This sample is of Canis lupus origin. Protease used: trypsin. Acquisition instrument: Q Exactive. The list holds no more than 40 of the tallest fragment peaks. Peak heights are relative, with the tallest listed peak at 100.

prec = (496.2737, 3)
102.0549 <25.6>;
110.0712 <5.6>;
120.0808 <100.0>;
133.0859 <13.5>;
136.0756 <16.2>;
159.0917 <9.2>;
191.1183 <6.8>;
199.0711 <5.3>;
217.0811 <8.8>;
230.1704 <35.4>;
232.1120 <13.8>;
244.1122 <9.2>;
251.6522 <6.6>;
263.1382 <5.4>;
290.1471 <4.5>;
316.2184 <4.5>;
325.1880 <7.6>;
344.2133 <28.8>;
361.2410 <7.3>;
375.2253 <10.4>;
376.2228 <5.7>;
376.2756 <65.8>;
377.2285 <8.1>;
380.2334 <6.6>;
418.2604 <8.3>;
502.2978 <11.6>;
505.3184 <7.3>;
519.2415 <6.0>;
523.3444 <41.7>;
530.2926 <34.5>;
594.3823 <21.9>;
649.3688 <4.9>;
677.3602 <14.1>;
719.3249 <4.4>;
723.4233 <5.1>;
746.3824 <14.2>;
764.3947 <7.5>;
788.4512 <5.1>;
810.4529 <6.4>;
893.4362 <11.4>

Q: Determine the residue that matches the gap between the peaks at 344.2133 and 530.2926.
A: The spacing comes out at 186.0793. That corresponds to tryptophan (W), residue mass 186.0793.

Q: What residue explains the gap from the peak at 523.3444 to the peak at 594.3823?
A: Observed difference: 71.0379. Matching residue: alanine (A). Residue mass: 71.0371.

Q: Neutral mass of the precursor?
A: In daltons, 1485.799, from (m/z − 1.00728) × 3.

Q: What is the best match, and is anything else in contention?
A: [TMT6plex]-NWFSEAFK[TMT6plex] (high, 99%)

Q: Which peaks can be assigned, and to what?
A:
E immonium: 102.0549
F immonium: 120.0808
W immonium: 159.0917
internal SE-H2O: 199.0711
internal SE: 217.0811
cleaved tag: 230.1704
a1: 316.2184
b1: 344.2133
y1: 376.2756
a2: 502.2978
y2: 523.3444
b2: 530.2926
y3: 594.3823
a3: 649.3688
b3: 677.3602
y4: 723.4233
b4-H2O: 746.3824
b4: 764.3947
y5: 810.4529
b5: 893.4362

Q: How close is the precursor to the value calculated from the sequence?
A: The error is -2.0 ppm relative to the theoretical m/z of 496.2747.

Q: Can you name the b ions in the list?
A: b1, b2, b3, b4 and b5.

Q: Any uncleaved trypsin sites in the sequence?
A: Missed sites: 0.